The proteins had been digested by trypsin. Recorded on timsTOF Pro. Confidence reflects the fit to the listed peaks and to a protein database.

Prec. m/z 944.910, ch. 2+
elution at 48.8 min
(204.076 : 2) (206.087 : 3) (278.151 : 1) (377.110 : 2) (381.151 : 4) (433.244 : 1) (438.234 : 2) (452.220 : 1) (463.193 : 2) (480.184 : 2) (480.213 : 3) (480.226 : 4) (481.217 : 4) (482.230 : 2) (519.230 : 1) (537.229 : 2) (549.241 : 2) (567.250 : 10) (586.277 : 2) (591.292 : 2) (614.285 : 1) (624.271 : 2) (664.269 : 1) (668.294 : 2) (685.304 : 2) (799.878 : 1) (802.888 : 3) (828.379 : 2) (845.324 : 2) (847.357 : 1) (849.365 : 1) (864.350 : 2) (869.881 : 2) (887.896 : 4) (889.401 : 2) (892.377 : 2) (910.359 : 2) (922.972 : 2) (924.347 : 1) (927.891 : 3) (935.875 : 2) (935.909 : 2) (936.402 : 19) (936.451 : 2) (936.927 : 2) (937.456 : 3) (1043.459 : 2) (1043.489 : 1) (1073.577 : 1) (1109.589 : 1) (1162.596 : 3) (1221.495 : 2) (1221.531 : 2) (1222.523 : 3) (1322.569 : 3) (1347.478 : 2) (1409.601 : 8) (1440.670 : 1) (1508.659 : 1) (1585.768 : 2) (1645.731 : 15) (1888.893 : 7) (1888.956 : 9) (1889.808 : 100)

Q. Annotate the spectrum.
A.
278.151	y2
537.229	y5
847.357	y7
1221.531	y10
1322.569	y11
1409.601	y12
1508.659	y13
1645.731	y14
381.151	b3
480.226	b4
567.250	b5
668.294	b6
519.230	y5-H2O
463.193	b4-NH3
549.241	b5-H2O
935.909	prec-H2O++
936.402	prec-NH3++

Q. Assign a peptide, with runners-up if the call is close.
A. DQHVSTPNYYFSGDMK
Estimated probability: 99%